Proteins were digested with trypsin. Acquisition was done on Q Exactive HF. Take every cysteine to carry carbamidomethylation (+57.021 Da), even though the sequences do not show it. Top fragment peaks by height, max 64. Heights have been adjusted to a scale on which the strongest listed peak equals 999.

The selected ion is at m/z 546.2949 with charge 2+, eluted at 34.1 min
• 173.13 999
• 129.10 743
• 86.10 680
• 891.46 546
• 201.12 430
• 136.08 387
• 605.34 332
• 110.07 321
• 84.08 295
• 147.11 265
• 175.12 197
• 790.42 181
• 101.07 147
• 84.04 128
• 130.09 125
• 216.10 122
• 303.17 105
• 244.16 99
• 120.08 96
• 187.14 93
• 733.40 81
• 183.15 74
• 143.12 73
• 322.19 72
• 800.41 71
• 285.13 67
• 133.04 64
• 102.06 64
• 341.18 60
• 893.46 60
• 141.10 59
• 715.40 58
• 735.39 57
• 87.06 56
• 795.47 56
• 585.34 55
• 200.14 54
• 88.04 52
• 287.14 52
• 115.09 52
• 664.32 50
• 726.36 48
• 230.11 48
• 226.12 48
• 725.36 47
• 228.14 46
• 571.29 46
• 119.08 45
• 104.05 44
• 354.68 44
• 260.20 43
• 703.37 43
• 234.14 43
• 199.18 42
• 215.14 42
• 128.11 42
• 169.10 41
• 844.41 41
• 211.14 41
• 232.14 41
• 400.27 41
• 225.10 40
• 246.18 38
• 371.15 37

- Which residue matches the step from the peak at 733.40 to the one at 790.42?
  The spacing of 57.02 matches glycine (G), whose residue mass is 57.02.

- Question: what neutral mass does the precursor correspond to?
  Applying (m/z − 1.00728) × 2 yields 1090.575 Da.

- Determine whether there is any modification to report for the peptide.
  Nope.

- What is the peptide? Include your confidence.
  TVTGGAPLYGR - 99%

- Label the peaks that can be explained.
  86.10: imm(L/I), 136.08: imm(Y), 141.10: AP-CO internal, 169.10: AP internal, 173.13: a2, 175.12: y1, 183.15: PL-CO internal, 201.12: b2, 211.14: PL internal, 216.10: TGG internal, 226.12: GAP internal, 232.14: y2, 287.14: TGGA internal, 303.17: y5++, 341.18: b4-H2O, 605.34: y5, 733.40: y7, 790.42: y8, 891.46: y9

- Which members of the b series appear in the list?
  b2.

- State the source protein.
  dual-specificity kinase (100123054, A0A7M7M745), residues 61 to 71.

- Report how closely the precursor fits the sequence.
  The error is -1.7 ppm relative to the theoretical m/z of 546.2958.

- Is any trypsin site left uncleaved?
  There are none.